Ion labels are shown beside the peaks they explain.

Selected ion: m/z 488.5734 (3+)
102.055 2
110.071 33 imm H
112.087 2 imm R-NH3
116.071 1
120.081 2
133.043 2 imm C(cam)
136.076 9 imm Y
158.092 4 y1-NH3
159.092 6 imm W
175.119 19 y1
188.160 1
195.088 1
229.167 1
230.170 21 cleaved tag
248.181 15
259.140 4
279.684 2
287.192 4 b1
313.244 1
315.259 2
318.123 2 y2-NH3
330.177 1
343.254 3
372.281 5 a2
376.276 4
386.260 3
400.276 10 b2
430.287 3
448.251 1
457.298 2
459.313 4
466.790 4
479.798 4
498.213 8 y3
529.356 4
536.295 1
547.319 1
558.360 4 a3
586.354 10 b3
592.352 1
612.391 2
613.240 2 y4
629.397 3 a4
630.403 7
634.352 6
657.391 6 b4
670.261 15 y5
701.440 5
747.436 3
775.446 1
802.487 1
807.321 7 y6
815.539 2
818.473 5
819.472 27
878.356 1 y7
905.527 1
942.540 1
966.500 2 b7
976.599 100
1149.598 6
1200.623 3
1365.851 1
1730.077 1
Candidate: (+229.16)-GIWAHGDYC(+57.02)R
ID confidence: 99%
PTMs: a TMT 6/10/11-plex tag on the N-terminus and carbamidomethylation on C9
Molecular formula: C62[13C]4H95N18[15N]O17S
Calculated monoisotopic mass: 1462.6979 Da
Mass error: +0.3 ppm
Source protein: Acetoacetyl-CoA synthetase (AACS, Q86V21)
Location: 517-526
Taxon: Homo sapiens
Observed mass: 1462.698 Da

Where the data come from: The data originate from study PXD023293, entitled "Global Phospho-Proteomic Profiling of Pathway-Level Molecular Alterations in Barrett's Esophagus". The sample was prepared from Homo sapiens. Experimental condition: material: esophageal biopsy; multiplexed: Barrett's esophagus, paired adjacent normal and non-Barrett's control biopsies. Proteolysis was carried out with trypsin. These spectra were measured on Q Exactive HF-X. Fragment peaks have been charge-reduced to 1+ wherever their charge could be determined.